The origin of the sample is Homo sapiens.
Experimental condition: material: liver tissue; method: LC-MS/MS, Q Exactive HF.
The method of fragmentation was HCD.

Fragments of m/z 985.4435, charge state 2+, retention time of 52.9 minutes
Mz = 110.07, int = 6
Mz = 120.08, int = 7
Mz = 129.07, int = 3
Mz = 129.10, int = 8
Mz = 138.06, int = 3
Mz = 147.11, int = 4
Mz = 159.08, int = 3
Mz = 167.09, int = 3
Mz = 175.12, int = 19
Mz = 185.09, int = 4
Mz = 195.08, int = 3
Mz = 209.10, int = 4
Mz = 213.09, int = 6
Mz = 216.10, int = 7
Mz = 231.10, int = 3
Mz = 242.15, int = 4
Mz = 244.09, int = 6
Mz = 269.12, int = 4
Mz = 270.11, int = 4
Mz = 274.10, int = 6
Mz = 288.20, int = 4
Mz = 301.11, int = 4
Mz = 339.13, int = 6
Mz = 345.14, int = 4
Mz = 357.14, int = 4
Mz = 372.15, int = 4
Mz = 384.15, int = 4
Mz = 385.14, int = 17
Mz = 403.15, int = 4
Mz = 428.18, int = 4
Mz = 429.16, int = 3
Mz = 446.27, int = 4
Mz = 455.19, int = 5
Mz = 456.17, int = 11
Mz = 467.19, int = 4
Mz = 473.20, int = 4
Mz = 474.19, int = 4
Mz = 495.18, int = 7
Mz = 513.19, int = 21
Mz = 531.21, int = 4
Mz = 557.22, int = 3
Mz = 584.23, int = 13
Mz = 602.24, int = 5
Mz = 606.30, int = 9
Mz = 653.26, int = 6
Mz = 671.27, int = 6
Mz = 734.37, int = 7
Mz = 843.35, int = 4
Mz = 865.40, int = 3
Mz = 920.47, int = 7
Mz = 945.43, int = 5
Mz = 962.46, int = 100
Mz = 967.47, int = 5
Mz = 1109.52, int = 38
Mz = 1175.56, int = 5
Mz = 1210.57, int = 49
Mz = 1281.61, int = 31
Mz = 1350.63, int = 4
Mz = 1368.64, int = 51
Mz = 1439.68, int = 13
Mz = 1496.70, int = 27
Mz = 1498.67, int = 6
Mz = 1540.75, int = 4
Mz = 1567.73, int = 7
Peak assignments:
  120.08 Imm-F
  129.07 internal AG
  159.08 internal TG
  175.12 y_1
  213.09 b_2-H2O
  216.10 internal GAS
  231.10 b_2
  244.09 internal GDA
  270.11 b_3-H2O
  274.10 internal TGD
  288.20 y_2
  301.11 internal GDAG
  345.14 internal TGDA
  385.14 b_4-H2O
  403.15 b_4
  446.27 y_4
  456.17 b_5-H2O
  474.19 b_5
  513.19 b_6-H2O
  531.21 b_6
  584.23 b_7-H2O
  602.24 b_7
  606.30 y_5
  671.27 b_8-H2O
  734.37 y_6
  843.35 b_10-H2O
  865.40 y_7
  945.43 y_8-NH3
  962.46 y_8
  1109.52 y_9
  1210.57 y_10
  1281.61 y_11
  1350.63 y_12-H2O
  1368.64 y_12
  1439.68 y_13
  1496.70 y_14
  1567.73 y_15
Possible sequences:
- ETGDAGASATFPMQC[Carbamidomethyl]SALR, very high, 99%
Mods: carbamidomethylation on C15
Formula: C80H128N24O30S2
Calculated monoisotopic mass: 1968.8670 Da
Explained intensity: 81%
Observed mass: 1968.872 Da